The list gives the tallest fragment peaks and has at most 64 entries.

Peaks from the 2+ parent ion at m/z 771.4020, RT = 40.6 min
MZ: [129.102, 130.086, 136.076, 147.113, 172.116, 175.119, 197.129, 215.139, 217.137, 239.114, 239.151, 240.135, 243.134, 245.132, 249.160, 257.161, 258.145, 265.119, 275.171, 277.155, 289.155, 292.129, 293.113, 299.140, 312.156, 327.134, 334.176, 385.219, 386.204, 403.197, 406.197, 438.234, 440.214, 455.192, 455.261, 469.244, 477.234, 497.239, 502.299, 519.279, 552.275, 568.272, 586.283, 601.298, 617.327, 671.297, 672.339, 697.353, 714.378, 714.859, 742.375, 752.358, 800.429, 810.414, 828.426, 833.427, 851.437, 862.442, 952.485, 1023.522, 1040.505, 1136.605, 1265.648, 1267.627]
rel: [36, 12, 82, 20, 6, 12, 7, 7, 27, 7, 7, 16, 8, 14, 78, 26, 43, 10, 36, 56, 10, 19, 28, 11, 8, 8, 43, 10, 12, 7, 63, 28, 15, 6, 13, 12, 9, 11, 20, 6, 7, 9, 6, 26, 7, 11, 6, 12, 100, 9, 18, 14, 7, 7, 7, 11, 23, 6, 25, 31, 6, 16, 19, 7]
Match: IYELATHPDVQQK
Match confidence: 0.70
Alternative assignments: LYELATHPDVQQK [0.25]
The sequence fits with Ile and with Leu.
Precursor neutral mass: 1540.789 Da
Assignments (best match): 129.10 [y1-18], 130.09 [y1-17], 136.08 [imm(Y)], 147.11 [y1], 215.14 [internal EL-28], 239.11 [internal TH], 243.13 [internal EL], 249.16 [a2], 257.16 [y2-18], 258.15 [y2-17], 265.12 [internal YE-28], 275.17 [y2], 277.16 [b2], 293.11 [internal YE], 312.16 [internal PDV], 385.22 [y3-18], 386.20 [y3-17], 406.20 [b3], 440.21 [internal PDVQ], 477.23 [internal YELA], 502.30 [y4], 519.28 [b4], 568.27 [internal PDVQQ], 617.33 [y5], 697.35 [y6-17], 714.38 [y6], 714.86 [y12^2+], 800.43 [a7], 810.41 [b7-18], 828.43 [b7], 833.43 [y7-18], 851.44 [y7], 952.49 [y8], 1023.52 [y9], 1040.51 [b9], 1136.61 [y10], 1265.65 [y11], 1267.63 [b11]

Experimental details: Material from Homo sapiens was analysed. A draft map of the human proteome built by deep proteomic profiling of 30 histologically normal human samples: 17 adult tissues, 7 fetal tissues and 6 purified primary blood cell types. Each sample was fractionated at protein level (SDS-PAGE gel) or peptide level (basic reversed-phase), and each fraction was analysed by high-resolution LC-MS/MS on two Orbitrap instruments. For these spectra the fragmentation method was HCD.